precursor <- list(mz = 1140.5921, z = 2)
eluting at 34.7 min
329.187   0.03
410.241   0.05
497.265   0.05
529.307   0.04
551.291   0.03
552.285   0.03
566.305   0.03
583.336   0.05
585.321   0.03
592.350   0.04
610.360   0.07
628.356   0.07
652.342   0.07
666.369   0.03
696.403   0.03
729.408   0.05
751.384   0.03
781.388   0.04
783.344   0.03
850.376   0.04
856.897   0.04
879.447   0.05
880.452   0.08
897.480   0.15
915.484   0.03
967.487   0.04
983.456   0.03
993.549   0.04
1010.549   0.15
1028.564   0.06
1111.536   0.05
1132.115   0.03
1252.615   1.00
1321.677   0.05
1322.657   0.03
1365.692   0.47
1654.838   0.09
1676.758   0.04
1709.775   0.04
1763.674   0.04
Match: TVINTVTWLPTSSEVTYVNR (prob. 99%)
Modifications: none | Formula: C102H162N26O33 | Theoretical neutral mass: 2279.1798 Da | Share of listed intensity explained: 72% | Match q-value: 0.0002 | Measured neutral mass: 2279.170 Da
Annotated peaks: 410.241 b4-H2O, 529.307 b5, 551.291 y4, 610.360 b6-H2O, 628.356 b6, 652.342 y5, 729.408 b7, 751.384 y6, 880.452 y7, 897.480 b8-H2O, 915.484 b8, 967.487 y8, 1010.549 b9-H2O, 1028.564 b9, 1132.115 prec-NH3(2+), 1252.615 y11, 1365.692 y12

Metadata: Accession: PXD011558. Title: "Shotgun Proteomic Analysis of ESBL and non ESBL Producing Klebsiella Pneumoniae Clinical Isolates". Source species: Klebsiella pneumoniae subsp. pneumoniae KP5-1. Shotgun proteomics of clinical Klebsiella pneumoniae isolates, comparing isolates that produce extended-spectrum beta-lactamase (ESBL) with non-producers. Digestion protease: trypsin. Note that the instrument was TripleTOF 5600.